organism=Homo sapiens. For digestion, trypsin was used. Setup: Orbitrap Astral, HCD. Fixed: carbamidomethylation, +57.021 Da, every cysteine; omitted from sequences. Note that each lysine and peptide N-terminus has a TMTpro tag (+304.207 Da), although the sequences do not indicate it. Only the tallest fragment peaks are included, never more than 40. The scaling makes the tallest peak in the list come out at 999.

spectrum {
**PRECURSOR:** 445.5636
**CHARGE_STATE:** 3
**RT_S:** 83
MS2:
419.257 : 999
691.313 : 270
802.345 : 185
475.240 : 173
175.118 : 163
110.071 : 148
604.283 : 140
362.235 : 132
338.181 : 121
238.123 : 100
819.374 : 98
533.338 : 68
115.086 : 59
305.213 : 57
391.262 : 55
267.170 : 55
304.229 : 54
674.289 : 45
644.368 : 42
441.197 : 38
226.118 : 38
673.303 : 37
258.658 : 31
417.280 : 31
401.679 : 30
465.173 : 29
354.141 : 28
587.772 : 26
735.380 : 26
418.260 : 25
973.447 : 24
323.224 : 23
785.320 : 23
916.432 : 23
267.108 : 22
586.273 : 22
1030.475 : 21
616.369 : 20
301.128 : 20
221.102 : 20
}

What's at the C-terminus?
Arginine [R].

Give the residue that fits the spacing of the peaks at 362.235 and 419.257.
Subtraction gives 57.022, which matches the residue mass of glycine (G) (57.021).

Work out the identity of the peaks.
175.118 y1+, 338.181 y2+, 475.240 y3+, 238.123 y3++, 604.283 y4+, 691.313 y5+, 819.374 y6+, 916.432 y7+, 973.447 y8+, 362.235 b1+, 419.257 b2+, 644.368 b4+, 586.273 y4-H2O+, 673.303 y5-H2O+, 674.289 y5-NH3+, 802.345 y6-NH3+, 401.679 y6-NH3++, 391.262 a2+, 616.369 a4+, 226.118 internal PQ, 267.108 internal EH, 301.128 internal HY, 354.141 internal SEH, 110.071 immonium H, 305.213 cleaved tag

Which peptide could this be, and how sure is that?
GGPQSEHYR
Certainty: confident

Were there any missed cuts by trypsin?
No missed cleavages.

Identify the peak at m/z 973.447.
At m/z 973.447: y8+, corresponding to the last 8 residues (GPQSEHYR), charge 1+.

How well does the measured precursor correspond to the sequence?
Computed m/z 445.5639, giving -0.7 ppm error.